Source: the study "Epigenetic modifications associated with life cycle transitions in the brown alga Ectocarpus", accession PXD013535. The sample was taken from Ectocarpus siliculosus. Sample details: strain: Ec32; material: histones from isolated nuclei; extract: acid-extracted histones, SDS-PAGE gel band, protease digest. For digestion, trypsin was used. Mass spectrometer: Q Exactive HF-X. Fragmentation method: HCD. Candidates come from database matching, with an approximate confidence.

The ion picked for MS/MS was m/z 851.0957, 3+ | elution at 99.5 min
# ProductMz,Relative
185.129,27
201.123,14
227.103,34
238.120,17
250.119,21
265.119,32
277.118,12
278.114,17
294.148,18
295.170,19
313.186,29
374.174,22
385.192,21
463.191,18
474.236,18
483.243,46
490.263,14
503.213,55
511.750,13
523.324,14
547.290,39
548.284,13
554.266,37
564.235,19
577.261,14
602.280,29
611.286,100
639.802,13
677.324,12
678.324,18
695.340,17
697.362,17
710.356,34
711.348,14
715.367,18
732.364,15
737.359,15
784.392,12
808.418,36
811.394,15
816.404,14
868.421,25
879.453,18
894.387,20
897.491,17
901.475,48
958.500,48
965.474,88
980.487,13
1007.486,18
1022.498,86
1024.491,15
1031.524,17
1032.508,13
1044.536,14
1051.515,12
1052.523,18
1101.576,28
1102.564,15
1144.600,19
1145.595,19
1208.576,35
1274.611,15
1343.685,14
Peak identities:
185.13 b2
201.12 internal-SL
277.12 y2-17
294.15 y2
313.19 b3
385.19 internal-PLC(pam)
474.24 y9-18^2+
483.24 y9^2+
490.26 y4-64
511.75 y10^2+
523.32 b5
547.29 y5-64
554.27 y4
611.29 y5
697.36 b6
710.36 y6
784.39 b7
811.39 y7
868.42 y8
897.49 b8
901.48 y9-64
958.50 y10-64
965.47 y9
1022.50 y10
1044.54 b9
1101.58 b10
1208.58 y11
1343.69 b12
Best match: LAQPLC(pam)SLFGLEWGPGTVGPYM(ox)K [probable]
Mods: propionamide on C6 and oxidation on M22
Molecular formula: C118H179N27O32S2
Monoisotopic mass: 2550.2651 Da
Share of listed intensity explained: 56%
Protein's organism: Ectocarpus siliculosus
Order taken from the database: L1-A2, P4-L5, L11-E12, P20-Y21, M22-K23